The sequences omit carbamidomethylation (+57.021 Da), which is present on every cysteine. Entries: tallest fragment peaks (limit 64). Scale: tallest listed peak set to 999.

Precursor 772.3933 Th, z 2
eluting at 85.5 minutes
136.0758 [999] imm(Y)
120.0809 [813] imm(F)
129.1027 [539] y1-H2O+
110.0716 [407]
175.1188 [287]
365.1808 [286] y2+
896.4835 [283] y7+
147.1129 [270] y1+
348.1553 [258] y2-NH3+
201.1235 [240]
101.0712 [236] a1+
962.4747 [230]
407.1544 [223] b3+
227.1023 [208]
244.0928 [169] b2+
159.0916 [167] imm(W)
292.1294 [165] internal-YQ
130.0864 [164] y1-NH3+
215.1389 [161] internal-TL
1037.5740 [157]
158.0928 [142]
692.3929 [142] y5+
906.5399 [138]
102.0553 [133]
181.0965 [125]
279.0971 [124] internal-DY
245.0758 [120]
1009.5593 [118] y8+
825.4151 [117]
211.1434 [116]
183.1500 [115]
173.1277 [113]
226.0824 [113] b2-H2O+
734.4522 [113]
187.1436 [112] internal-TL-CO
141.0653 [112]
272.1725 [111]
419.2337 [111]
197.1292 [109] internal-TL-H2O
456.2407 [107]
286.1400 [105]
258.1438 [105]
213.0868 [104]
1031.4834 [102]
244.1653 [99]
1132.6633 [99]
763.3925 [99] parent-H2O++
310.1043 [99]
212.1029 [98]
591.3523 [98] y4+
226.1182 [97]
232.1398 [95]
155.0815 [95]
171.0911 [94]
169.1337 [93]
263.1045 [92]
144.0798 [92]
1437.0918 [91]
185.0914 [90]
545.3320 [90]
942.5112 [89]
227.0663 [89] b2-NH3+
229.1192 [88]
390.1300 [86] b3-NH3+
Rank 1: QDYQLGFTLIW(+31.99)K
Confidence: 0.90
Mods: dioxidation on W11
Molecular formula: C73H106N16O21
Calculated monoisotopic mass: 1542.7718 Da
Intensity explained: 53%
Cleavages seen: 8 of 11
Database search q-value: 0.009
Protein's organism: Homo sapiens
Precursor neutral mass: 1542.772 Da
Stretches of unproven order: Q1-D2, G6-F7

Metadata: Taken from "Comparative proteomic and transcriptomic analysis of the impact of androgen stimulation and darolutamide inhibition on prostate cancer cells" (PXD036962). The material is from Homo sapiens. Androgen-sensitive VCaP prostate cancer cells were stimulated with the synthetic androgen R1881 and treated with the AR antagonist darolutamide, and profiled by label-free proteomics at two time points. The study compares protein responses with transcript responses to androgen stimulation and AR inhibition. The proteins had been digested by trypsin. Instrument: Q Exactive Plus; fragmentation: HCD.